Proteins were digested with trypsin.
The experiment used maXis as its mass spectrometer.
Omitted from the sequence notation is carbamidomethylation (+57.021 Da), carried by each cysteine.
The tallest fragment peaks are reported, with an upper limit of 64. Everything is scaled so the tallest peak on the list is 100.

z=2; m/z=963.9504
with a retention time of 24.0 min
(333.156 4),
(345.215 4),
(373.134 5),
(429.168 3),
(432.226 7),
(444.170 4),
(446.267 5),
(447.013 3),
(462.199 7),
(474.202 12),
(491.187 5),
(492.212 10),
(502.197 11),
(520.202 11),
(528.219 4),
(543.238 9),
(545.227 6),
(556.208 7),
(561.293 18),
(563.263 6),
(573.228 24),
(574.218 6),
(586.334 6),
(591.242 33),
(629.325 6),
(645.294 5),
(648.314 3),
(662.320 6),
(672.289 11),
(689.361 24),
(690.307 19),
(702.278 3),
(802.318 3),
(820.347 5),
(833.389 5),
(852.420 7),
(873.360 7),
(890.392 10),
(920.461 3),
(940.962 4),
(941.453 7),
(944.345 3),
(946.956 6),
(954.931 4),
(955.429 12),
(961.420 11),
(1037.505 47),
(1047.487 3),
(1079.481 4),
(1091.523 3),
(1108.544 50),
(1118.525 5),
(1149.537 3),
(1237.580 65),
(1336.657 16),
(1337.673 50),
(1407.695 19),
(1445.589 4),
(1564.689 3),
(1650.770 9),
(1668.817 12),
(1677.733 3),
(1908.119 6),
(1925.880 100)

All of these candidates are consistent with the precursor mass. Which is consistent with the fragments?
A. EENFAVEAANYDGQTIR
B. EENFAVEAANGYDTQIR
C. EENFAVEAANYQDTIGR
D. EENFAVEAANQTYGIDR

Chosen: C (EENFAVEAANYQDTIGR). Compare the matched b and y ions: 14 for A, 13 for B, 16 for C and 13 for D.

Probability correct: 0.99
Matched peaks: {"446.267": "y4", "561.293": "y5", "689.361": "y6", "852.420": "y7", "1037.505": "y9", "1108.544": "y10", "1237.580": "y11", "1336.657": "y12", "1407.695": "y13", "1668.817": "y15", "373.134": "b3", "520.202": "b4", "591.242": "b5", "690.307": "b6", "890.392": "b8", "961.420": "b9", "1091.523": "y10-17", "1650.770": "y15-18", "502.197": "b4-18", "573.228": "b5-18", "574.218": "b5-17", "672.289": "b6-18", "802.318": "b7-17", "873.360": "b8-17", "1677.733": "b15-18", "492.212": "a4", "954.931": "parent-18^2+", "955.429": "parent-17^2+", "333.156": "internal-NFA", "432.226": "internal-NFAV", "462.199": "internal-ENFA"}